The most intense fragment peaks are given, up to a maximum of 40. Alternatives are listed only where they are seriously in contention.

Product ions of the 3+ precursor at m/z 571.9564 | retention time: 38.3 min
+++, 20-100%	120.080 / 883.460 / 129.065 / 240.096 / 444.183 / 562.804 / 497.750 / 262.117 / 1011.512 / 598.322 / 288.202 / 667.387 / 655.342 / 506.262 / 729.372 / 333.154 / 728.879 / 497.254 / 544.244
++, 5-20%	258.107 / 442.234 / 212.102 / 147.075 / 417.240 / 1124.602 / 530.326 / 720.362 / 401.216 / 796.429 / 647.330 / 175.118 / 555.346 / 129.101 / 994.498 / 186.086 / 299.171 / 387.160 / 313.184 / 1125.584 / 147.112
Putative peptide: EQFNALQSEHLELR (99%)
Modified residues: none
Formula: C74H116N22O25
Monoisotopic mass: 1712.8482 Da
Mass error: -0.5 ppm
Matched intensity: 74%
Bonds covered: 12 of 13
Taxon: Caenorhabditis elegans
Order not shown by the fragments: E1-Q2
Peak annotations: 120.080 imm(F), 175.118 y1, 186.086 internal-NA, 240.096 b2-H2O, 258.107 b2, 262.117 internal-FN, 288.202 y2, 299.171 internal-NAL, 313.184 internal-ALQ, 333.154 internal-FNA, 387.160 b3-H2O, 417.240 y3, 442.234 y7²⁺, 497.254 y8-H2O²⁺, 497.750 y8-NH3²⁺, 506.262 y8²⁺, 530.326 y4, 562.804 y9²⁺, 598.322 y10²⁺, 655.342 y11²⁺, 667.387 y5, 720.362 y12-NH3²⁺, 728.879 y12²⁺, 796.429 y6, 883.460 y7, 994.498 y8-NH3, 1011.512 y8, 1124.602 y9

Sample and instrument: Source species: Caenorhabditis elegans. The sample: material: embryos; treatment: heat stress (26 °C); extract: GFP-Trap immunoprecipitation. Peptides were produced with trypsin as the protease. Measured on Orbitrap Exploris 480 (HCD).